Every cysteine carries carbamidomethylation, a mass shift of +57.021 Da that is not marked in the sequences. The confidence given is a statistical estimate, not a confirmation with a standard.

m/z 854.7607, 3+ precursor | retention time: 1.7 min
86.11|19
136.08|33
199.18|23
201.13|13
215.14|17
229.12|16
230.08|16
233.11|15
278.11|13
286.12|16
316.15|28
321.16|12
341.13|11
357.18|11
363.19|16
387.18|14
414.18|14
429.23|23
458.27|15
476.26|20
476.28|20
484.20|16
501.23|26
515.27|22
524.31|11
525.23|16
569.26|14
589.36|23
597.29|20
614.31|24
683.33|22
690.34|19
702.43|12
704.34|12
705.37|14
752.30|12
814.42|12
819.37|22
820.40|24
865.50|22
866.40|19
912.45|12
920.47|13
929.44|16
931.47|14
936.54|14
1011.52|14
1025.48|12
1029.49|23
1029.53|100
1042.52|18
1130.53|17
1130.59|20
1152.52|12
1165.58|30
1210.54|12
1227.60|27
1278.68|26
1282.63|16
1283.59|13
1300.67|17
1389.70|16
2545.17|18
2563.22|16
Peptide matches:
#1 SGIENISIDLIYNTPLDNENSLK	99%
PTMs: none
Error: -10.1 ppm
Backbone bonds with an ion: 11 of 22
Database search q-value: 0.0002
Order not shown by the fragments: S1-E4, Y12-N13, P15-L16, D17-K23
Peak labels:
y7 819.37
y9 1029.53
y9^2 515.27
y10 1130.59
y12^2 704.34
y16^2 931.47
b4 387.18
b5 501.23
b6 614.31
b8 814.42
b9 929.44
b10 1042.52
y9-18 1011.52
y11-17 1227.60
y15-17^2 866.40
b5-17 484.20
b6-17 597.29
b7-18 683.33
b12-18 1300.67
internal SID 316.15
internal ISID 429.23
imm(Y) 136.08

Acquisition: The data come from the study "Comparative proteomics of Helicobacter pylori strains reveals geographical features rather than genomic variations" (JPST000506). The sample: organism: Helicobacter pylori. The digesting enzyme was trypsin.